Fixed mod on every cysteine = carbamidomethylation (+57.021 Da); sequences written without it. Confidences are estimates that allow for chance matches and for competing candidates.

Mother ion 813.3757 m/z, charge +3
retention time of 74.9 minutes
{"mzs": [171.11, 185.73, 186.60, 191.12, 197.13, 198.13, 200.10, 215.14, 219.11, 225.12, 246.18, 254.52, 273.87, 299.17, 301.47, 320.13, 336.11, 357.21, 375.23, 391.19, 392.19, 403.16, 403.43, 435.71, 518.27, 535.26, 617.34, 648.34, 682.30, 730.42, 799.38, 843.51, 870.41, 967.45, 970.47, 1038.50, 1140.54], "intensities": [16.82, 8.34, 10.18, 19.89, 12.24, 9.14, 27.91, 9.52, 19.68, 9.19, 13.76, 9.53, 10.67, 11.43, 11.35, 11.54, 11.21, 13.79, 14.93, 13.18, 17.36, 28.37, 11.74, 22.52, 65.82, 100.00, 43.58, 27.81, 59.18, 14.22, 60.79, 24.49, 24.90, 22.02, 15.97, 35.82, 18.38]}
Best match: HDVNFSVAQAAMEAFGDCIEVK
Reliability: 0.90
Competing matches: none
Elemental formula: C105H160N28O35S2; Calculated monoisotopic mass: 2437.1042 Da; Share of listed intensity explained: 60%; Bond coverage: 9 of 21; Order not fixed by the main ion series: H1-V7, Q9-A10, M12-E13, F15-D17, C18-I19, V21-K22
Matched peaks: 171.11: int VA | 191.12: int AF-CO | 200.10: int AQ | 219.11: int AF | 246.18: y2 | 357.21: y3-H2O | 375.23: y3 | 391.19: b7-H2O(2+) | 435.71: b8(2+) | 535.26: b10(2+) | 648.34: y5 | 682.30: b6-H2O | 799.38: b7 | 870.41: b8 | 967.45: y8 | 1038.50: y9 | 1140.54: b11

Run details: Experimental condition: organism: Bacillus sp. Cleaved with trypsin.